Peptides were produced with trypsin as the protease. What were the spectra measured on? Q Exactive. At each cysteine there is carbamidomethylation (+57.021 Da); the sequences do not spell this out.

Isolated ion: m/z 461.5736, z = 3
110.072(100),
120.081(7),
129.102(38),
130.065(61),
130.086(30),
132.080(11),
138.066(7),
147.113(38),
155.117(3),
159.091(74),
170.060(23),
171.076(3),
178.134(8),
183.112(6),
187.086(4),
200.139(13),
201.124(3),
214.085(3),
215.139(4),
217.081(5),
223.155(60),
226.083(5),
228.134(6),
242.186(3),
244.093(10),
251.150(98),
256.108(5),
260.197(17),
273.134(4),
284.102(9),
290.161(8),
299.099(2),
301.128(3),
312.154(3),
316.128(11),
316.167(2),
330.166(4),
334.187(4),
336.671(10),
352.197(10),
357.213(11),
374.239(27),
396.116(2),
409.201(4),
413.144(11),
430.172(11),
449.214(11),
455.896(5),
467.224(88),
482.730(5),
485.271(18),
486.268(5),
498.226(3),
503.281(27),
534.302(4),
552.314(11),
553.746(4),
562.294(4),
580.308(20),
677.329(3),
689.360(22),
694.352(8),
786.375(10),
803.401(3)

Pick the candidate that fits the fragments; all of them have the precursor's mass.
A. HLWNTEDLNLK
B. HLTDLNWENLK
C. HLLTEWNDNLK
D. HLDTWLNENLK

Candidate B.

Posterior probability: 0.99
Peak annotations: 110.072 H immonium, 129.102 y1-H2O, 130.086 y1-NH3, 147.113 y1, 159.091 W immonium, 200.139 int LN-CO, 215.139 int LT, 217.081 int TD, 223.155 a2, 226.083 int EN-H2O, 228.134 int LN, 242.186 y2-H2O, 244.093 int EN, 251.150 b2, 260.197 y2, 273.134 int NW-CO, 301.128 int NW, 312.154 int LTD-H2O, 316.128 int WE, 330.166 int LTD, 334.187 b3-H2O, 336.671 y5-NH3++, 352.197 b3, 357.213 y3-NH3, 374.239 y3, 430.172 int NWE, 449.214 b4-H2O, 455.896 p-NH3+++, 467.224 b4, 485.271 y4-H2O, 503.281 y4, 552.314 a5, 553.746 b9-NH3++, 562.294 b5-H2O, 580.308 b5, 677.329 b6-NH3, 689.360 y5, 694.352 b6, 786.375 y6-NH3, 803.401 y6